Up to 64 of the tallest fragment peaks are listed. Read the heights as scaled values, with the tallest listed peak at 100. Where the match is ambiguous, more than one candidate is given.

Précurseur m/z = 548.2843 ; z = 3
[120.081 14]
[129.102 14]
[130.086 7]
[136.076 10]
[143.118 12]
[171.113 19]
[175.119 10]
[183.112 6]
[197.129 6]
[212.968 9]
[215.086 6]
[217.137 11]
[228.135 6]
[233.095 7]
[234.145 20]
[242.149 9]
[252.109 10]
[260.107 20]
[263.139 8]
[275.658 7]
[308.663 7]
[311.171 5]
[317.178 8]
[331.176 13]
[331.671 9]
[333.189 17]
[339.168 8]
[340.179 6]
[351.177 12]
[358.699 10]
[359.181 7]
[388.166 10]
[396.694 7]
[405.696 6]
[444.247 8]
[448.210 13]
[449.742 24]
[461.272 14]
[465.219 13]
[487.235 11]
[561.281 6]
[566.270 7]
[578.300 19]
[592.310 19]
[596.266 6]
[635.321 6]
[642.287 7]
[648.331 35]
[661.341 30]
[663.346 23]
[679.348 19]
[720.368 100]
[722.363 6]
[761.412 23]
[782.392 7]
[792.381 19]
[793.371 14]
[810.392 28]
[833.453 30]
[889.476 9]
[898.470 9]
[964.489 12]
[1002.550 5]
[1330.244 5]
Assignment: GGHVNLTMLGAMQVSK
ID confidence: 99%
Mods: none | Calculated mass: 1641.8331 Da | Precursor mass error: -1.2 ppm | Explained intensity: 63% | Bond coverage: 11 of 15 | Protein's organism: Bos taurus | Measured neutral mass: 1641.831 Da | Residues the ladder does not order: G1-H3, Q13-V14, S15-K16
Peak annotations: 129.102 -> y(1)-H2O+ | 130.086 -> y(1)-NH3+ | 143.118 -> internal LG-CO | 171.113 -> internal LG | 215.086 -> internal TM-H2O | 228.135 -> internal NL | 233.095 -> internal TM | 234.145 -> y(2)+ | 242.149 -> internal LGA | 252.109 -> b(3)+ | 260.107 -> internal MQ | 331.176 -> b(7)-H2O++ | 340.179 -> b(7)++ | 351.177 -> b(4)+ | 388.166 -> internal GAMQ | 396.694 -> b(8)-H2O++ | 405.696 -> b(8)++ | 444.247 -> y(4)-NH3+ | 461.272 -> y(4)+ | 465.219 -> b(5)+ | 561.281 -> b(6)-NH3+ | 578.300 -> b(6)+ | 592.310 -> y(5)+ | 661.341 -> b(7)-H2O+ | 663.346 -> y(6)+ | 679.348 -> b(7)+ | 720.368 -> y(7)+ | 782.392 -> a(8)+ | 792.381 -> b(8)-H2O+ | 793.371 -> b(8)-NH3+ | 810.392 -> b(8)+ | 833.453 -> y(8)+ | 964.489 -> y(9)+

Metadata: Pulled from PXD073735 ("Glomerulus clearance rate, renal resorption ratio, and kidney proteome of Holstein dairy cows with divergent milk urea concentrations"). The sample derives from Bos taurus. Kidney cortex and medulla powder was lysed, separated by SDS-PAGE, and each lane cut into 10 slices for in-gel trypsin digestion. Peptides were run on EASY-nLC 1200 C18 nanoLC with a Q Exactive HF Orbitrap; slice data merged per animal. Enzymatic digestion was performed using trypsin. Acquisition was done on Q Exactive HF.